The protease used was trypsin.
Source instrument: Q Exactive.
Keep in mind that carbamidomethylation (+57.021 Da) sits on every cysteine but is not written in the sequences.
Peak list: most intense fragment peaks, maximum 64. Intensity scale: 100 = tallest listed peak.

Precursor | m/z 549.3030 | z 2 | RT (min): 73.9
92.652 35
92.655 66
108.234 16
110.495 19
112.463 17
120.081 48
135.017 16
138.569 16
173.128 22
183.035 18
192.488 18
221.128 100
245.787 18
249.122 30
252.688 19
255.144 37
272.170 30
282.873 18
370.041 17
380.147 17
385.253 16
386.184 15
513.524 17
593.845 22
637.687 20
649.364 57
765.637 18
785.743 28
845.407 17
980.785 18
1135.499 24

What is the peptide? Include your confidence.
1. TFTVTYIPR, 98%

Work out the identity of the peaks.
Imm-F (120.081), a2 (221.128), b2 (249.122), y2-NH3 (255.144), y2 (272.170), y3 (385.253), y5 (649.364)

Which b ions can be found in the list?
b2.